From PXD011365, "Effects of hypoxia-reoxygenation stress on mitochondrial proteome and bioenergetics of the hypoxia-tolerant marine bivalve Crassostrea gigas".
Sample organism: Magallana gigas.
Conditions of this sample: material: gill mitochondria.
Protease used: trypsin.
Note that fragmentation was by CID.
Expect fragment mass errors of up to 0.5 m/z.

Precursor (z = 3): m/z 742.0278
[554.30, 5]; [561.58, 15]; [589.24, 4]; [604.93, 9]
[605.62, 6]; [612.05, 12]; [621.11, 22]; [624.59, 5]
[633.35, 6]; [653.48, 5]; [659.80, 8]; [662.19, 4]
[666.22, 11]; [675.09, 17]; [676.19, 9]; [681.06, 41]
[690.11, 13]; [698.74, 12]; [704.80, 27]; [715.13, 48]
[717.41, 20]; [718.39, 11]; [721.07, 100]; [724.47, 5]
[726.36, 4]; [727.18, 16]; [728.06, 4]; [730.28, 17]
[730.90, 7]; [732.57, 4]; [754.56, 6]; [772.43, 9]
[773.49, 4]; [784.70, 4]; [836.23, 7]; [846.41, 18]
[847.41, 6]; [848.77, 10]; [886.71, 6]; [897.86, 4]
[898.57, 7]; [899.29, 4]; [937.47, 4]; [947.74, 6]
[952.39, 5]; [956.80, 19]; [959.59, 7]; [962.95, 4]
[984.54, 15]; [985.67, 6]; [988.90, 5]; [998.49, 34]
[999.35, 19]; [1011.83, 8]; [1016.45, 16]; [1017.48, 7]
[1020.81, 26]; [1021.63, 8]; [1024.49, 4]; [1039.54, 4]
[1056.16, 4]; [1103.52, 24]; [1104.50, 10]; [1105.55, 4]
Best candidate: IAGASEKDIVHSGLEYTMM(ox)R
Probability correct: 0.55
Not ruled out: IAGASEKDIVHSGLEYTM(ox)MR, 0.45
Precursor neutral mass: 2223.062 Da
Peak labels (first sequence): y18(3+) or b14-H2O(2+) = 681.06; y8-H2O = 998.49; y18(2+) = 1020.81; y9 = 1103.52; y10(2+) = 621.11; y5 = 717.41; y16(2+) = 956.80; y8-H2O+i = 999.35; y6 = 846.41; y12(2+) = 727.18; y8 = 1016.45; b10 = 984.54; b11(2+) = 561.58; b14(2+) = 690.11; y5+i = 718.39; y9+i = 1104.50; y14(2+) = 848.77; b12(2+) = 604.93; b8 = 772.43; y7 = 959.59; y8+i = 1017.48; b13(2+) = 633.35; b10+i = 985.67; y6+i = 847.41; y4 = 554.30; y19(2+) = 1056.16; b8+i = 773.49